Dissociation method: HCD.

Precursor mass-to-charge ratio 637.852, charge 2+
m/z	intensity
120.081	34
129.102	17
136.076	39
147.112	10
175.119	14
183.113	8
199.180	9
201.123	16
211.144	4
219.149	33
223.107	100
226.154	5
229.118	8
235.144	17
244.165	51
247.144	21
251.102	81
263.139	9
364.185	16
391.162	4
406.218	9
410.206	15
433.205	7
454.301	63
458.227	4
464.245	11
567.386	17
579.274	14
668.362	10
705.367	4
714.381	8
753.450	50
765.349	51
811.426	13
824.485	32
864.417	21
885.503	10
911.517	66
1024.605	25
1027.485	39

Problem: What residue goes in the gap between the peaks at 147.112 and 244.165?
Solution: The gap comes to 97.053. The residue that fits is proline (P), residue mass 97.053.

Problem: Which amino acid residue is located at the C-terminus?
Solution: Residue: lysine (K).

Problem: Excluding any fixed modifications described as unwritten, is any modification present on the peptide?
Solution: Nope.

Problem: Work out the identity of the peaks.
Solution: 147.11 y(1); 244.17 y(2); 454.30 y(4); 567.39 y(5); 753.45 y(7); 824.49 y(8); 911.52 y(9); 1024.61 y(10); 251.10 b(2); 364.19 b(3); 579.27 b(6); 129.10 y(1)-H2O; 226.15 y(2)-H2O; 433.21 b(4)-H2O; 223.11 a(2); 183.11 internal LS-H2O; 201.12 internal LS; 211.14 internal IP; 136.08 Y immonium

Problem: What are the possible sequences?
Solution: SYLSAGEIPLPK
Estimated confidence: 0.99

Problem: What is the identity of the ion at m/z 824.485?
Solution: That's y(8) at m/z 824.485, in other words the last 8 residues (AGEIPLPK), charge 1+.

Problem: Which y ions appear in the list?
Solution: y1, y2, y4, y5, y7, y8, y9 and y10.

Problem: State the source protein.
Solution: Protein GPR107 (GPR107, Q5VW38), residues 253 to 264.